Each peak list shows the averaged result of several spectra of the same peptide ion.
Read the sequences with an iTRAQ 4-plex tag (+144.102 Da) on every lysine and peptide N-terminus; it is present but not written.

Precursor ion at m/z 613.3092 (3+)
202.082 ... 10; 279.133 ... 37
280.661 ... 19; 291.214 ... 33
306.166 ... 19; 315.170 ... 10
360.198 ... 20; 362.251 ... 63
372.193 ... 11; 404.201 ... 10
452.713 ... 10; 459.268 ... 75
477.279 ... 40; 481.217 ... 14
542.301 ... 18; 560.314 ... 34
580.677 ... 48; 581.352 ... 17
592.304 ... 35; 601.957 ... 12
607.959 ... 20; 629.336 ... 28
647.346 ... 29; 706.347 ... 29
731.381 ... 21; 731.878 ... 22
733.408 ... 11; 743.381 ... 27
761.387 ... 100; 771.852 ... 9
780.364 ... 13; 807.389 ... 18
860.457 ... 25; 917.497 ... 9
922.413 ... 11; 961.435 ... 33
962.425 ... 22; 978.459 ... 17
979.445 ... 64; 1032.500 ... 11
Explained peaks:
291.214 y1
362.251 y2
477.279 y3
978.459 y8
360.198 b3
459.268 b4
560.314 b5
647.346 b6
761.387 b7
860.457 b8
1032.500 b10
452.713 y7-17(2+)
961.435 y8-17
481.217 y8-17(2+)
542.301 b5-18
629.336 b6-18
743.381 b7-18
202.082 internal SN
962.425 y8-17 13C
Interpretation: GSAVTSNVGDTNNDAK
Match probability: 99%
Mods: only the fixed ones | Calculated monoisotopic mass: 1836.9057 Da | Bond coverage: 10 of 15 | Order not fixed by the main ion series: G1-A3, G9-D10, T11-N13

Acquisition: The analysed material came from Plasmodium falciparum. Precursor fragmentation: HCD.